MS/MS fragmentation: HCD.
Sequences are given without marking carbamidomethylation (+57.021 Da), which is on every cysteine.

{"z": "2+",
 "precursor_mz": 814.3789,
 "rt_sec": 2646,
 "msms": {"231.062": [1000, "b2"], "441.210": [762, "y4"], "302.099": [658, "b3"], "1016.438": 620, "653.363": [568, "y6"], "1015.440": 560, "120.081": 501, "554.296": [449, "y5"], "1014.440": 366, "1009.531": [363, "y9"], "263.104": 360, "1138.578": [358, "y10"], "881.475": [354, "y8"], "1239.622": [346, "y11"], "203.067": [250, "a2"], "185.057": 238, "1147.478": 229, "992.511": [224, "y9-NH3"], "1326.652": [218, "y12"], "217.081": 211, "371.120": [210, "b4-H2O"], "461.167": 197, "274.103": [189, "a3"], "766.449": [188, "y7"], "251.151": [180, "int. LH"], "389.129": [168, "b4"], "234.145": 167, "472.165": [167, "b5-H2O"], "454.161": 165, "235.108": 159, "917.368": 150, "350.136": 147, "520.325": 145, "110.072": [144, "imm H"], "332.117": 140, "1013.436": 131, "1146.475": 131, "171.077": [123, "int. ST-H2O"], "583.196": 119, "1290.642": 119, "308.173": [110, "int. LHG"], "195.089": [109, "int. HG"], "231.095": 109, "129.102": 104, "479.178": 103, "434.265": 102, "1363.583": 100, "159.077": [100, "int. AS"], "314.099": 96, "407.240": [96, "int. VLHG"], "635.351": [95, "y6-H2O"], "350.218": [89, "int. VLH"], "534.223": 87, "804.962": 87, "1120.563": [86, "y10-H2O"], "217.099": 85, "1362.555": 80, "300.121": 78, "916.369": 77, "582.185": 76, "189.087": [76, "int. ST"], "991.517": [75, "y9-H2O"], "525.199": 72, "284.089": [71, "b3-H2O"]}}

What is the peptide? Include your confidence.
DDASTEQDIVLHGLD
Confidence: high, 99%